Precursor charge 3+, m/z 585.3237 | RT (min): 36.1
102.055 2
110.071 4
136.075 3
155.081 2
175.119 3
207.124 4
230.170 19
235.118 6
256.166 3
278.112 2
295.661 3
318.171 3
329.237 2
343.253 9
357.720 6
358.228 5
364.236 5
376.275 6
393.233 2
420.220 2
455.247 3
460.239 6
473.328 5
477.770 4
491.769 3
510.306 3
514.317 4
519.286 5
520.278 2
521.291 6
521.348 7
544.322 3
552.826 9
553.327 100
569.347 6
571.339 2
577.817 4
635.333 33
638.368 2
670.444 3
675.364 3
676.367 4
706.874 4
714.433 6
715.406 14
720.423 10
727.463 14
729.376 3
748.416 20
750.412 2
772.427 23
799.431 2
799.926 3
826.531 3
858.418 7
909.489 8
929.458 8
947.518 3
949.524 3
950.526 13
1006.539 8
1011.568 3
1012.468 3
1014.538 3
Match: [+229.1629]-QYNIPHGPVVGSTR (prob. 99%)
PTMs: a TMT 6/10/11-plex tag on the N-terminus; Molecular formula: C75[13C]4H125N22[15N]O22; Calculated mass: 1752.9474 Da; Precursor error: +1.1 ppm; Matched intensity: 37%; Bonds covered: 10 of 13; Protein match: LEM domain-containing protein (EMD, A0ABI7VTM4); Position in protein: 18-31; Observed mass: 1752.949 Da; Order not shown by the fragments: P8-V9, G11-T13
Peak labels:
102.055 2 ?
110.071 4 H immonium
136.075 3 Y immonium
155.081 2 ?
175.119 3 y1
207.124 4 ?
230.170 19 intact tag
235.118 6 ?
256.166 3 int(VVG)
278.112 2 ?
295.661 3 ?
318.171 3 ?
329.237 2 ?
343.253 9 ?
357.720 6 ?
358.228 5 b1
364.236 5 ?
376.275 6 ?
393.233 2 ?
420.220 2 y4
455.247 3 y9++
460.239 6 ?
473.328 5 ?
477.770 4 ?
491.769 3 b6++
510.306 3 ?
514.317 4 ?
519.286 5 y5
520.278 2 b7++
521.291 6 b2
521.348 7 ?
544.322 3 ?
552.826 9 ?
553.327 100 ?
569.347 6 ?
571.339 2 ?
577.817 4 ?
635.333 33 b3
638.368 2 ?
670.444 3 ?
675.364 3 ?
676.367 4 ?
706.874 4 ?
714.433 6 ?
715.406 14 y7
720.423 10 a4
727.463 14 ?
729.376 3 ?
748.416 20 b4
750.412 2 ?
772.427 23 y8
799.431 2 ?
799.926 3 ?
826.531 3 ?
858.418 7 ?
909.489 8 y9
929.458 8 ?
947.518 3 ?
949.524 3 ?
950.526 13 ?
1006.539 8 y10
1011.568 3 ?
1012.468 3 ?
1014.538 3 ?

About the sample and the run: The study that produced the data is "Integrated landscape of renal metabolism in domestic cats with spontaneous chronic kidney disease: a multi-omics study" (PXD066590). The sample was obtained from Felis catus. Enzyme used for proteolysis: trypsin. The peptides were measured on Orbitrap Fusion Lumos.